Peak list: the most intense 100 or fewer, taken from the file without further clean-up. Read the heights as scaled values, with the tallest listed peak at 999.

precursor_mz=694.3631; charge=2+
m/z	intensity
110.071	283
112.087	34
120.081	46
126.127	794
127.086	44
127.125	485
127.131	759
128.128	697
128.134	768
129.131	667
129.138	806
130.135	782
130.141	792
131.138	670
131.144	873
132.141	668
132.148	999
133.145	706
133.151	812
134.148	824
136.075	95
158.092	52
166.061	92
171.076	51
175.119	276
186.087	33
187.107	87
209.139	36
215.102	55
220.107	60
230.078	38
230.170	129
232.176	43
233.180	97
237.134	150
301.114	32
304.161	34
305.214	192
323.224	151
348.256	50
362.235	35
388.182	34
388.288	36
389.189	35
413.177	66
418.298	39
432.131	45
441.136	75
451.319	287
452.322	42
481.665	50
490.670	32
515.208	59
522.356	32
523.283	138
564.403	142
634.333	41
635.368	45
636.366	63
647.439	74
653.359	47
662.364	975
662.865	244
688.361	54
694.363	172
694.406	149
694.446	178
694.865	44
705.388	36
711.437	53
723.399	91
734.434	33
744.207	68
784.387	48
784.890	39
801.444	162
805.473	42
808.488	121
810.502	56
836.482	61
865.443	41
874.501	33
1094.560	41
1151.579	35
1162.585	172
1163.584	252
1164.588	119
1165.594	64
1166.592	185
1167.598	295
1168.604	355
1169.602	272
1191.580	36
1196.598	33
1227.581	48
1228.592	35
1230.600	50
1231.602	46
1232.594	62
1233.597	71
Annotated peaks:
- reporter ion, 132.148
- precursor-CH4SO²⁺, 662.364
- reporter ion, 131.144
- reporter ion, 134.148
- reporter ion, 133.151
- reporter ion, 129.138
- reporter ion, 126.127
- reporter ion, 130.141
- reporter ion, 130.135
- reporter ion, 128.134
- reporter ion, 127.131
- reporter ion, 133.145
- reporter ion, 128.128
- reporter ion, 131.138
- reporter ion, 132.141
- reporter ion, 129.131
- reporter ion, 127.125
- y_1, 175.119
- precursor-CH4SO²⁺ M+1, 662.865
- intact tag, 305.214
- precursor²⁺, 694.363
- y_7-CH4SO, 801.444
- b_1, 523.283
- a_4, 808.488
- b_3, 723.399
- b_2, 636.366
- b_4, 836.482
- y_6-CH4SO, 688.361
- y_1-NH3, 158.092
- precursor²⁺ M+1, 694.865
- y_7, 865.443
- b_3-H2O, 705.388
- y_3-NH3, 388.182
- y_2, 304.161
- immonium R-NH3, 112.087
What it could be: {"[+304.2071]-W[+31.9898]ISIM[+15.9949]TER": "40%", "other": "60%"}
Precursor neutral mass: 1386.712 Da

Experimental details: Source organism: Homo sapiens. For digestion, trypsin was used. Spectra from Orbitrap Exploris 480, fragmentation method HCD.